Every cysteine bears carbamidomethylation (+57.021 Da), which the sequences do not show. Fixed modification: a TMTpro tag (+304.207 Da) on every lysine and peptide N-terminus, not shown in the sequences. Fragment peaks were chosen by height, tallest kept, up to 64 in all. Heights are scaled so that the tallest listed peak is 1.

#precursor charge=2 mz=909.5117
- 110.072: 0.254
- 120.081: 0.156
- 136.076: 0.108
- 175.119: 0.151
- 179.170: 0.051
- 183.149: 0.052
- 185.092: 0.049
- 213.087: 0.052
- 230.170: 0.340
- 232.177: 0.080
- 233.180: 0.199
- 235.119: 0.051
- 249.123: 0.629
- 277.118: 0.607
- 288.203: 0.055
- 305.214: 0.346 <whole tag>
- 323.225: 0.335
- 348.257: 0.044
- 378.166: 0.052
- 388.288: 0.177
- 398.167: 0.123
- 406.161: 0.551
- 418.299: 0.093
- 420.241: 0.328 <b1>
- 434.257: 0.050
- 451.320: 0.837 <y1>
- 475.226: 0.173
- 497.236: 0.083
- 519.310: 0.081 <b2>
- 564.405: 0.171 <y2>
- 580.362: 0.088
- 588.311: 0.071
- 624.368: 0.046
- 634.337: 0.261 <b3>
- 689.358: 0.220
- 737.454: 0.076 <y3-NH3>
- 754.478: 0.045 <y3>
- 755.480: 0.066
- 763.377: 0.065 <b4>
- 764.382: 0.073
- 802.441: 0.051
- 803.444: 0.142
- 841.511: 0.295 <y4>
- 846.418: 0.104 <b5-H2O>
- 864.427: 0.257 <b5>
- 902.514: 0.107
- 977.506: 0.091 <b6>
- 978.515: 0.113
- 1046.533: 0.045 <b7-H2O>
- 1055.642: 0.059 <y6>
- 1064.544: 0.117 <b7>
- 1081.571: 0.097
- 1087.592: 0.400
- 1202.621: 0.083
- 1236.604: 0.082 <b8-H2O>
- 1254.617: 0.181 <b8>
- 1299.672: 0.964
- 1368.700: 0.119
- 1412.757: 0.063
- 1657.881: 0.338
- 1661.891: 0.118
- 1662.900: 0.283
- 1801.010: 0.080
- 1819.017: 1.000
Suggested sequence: DVDETISW[Trp->Kynurenin]IK, probability 90%
Mods: oxidation to kynurenine on W8; Molecular formula: C69[13C]14H134N14[15N]4O26; Calculated monoisotopic mass: 1817.0068 Da; Precursor mass error: +1.1 ppm; Source protein: Spectrin alpha chain, non-erythrocytic 1 (SPTAN1, A0A9F2WB58); Order not fixed by the main ion series: none

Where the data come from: The sample was prepared from Python bivittatus. Sample conditions: material: heart ventricle tissue; mixed: pooled feeding timepoints (TMT multiplex). Enzyme used for proteolysis: trypsin. The peptides were measured on Q Exactive HF-X. The software merged each recognised isotope cluster into one peak at charge 1.